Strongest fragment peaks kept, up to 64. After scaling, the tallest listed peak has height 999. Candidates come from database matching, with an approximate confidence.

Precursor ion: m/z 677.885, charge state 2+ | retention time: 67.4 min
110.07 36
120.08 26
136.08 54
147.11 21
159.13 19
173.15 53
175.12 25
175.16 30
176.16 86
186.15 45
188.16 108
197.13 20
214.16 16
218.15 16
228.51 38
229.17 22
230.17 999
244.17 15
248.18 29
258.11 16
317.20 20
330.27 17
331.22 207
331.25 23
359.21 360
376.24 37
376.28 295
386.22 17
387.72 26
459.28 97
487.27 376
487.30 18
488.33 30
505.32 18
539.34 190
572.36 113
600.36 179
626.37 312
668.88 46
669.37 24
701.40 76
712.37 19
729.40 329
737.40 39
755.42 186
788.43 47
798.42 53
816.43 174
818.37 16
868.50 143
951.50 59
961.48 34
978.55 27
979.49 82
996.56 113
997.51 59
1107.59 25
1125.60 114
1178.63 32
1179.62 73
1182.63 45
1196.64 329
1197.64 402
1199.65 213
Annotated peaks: cleaved tag at 230.17 | b(2)+ at 487.27 | b(1)+ at 359.21 | b(4)+ at 729.40 | y(3)+ at 626.37 | y(1)+ at 376.28 | a(1)+ at 331.22 | y(2)+ at 539.34 | y(4)+ at 755.42 | b(3)+ at 600.36 | b(5)+ at 816.43 | y(5)+ at 868.50 | a(3)+ at 572.36 | y(6)+ at 996.56 | a(2)+ at 459.28 | b(6)+ at 979.49 | a(4)+ at 701.40 | a(6)+ at 951.50 | immonium Y at 136.08 | b(5)-H2O+ at 798.42 | a(5)+ at 788.43 | precursor-H2O++ at 668.88 | y(4)-H2O+ at 737.40 | b(6)-H2O+ at 961.48 | y(6)-H2O+ at 978.55 | precursor-NH3++ at 669.37 | b(4)-NH3+ at 712.37
Top hit: [TMT6plex]-EQLESYK[TMT6plex]
ID confidence: 99%
PTMs: a TMT 6/10/11-plex tag on the N-terminus and a TMT 6/10/11-plex tag on K7; Share of listed intensity explained: 68%; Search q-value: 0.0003; Protein match: Clustered mitochondria protein 1 (CLU1, Q03690); Taxon: Saccharomyces cerevisiae; Neutral mass: 1353.755 Da; Order taken from the database: none

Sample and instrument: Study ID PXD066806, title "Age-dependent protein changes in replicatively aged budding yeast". Organism(s): Saccharomyces cerevisiae. Recorded for this sample: strain: BY4743 (diploid); material: isolated nuclei. Proteins were digested with trypsin. Instrument for these spectra: Q Exactive.